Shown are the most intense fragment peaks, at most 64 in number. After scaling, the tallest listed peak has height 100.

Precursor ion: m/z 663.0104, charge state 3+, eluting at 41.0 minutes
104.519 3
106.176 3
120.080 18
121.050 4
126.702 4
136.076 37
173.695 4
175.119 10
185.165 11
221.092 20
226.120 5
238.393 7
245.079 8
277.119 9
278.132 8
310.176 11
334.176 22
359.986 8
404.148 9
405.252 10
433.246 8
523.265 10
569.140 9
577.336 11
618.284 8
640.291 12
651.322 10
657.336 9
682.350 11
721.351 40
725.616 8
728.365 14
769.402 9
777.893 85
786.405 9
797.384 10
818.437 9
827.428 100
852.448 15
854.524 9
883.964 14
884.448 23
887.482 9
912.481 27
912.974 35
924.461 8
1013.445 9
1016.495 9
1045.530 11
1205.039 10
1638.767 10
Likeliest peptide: YGIVLDAGSSHTSLYIYK
Certainty: 0.90
Lower-ranked matches: n/a
Mods: none
Calculated mass: 1986.0098 Da
Measured neutral mass: 1986.009 Da
Peaks accounted for: {"immonium Y": 136.076, "b2": 221.092, "y2": 310.176, "b3": 334.176, "y3-H2O": 405.252, "b4": 433.246, "p-NH3^3": 657.336, "y13^2": 721.351, "y14^2": 777.893, "y15^2": 827.428, "y16^2": 883.964, "y7": 887.482, "y17^2": 912.481}

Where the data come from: Experimental condition: run type: standard. Fragmentation mode: HCD. No biological sample was used; the peptides were synthesised.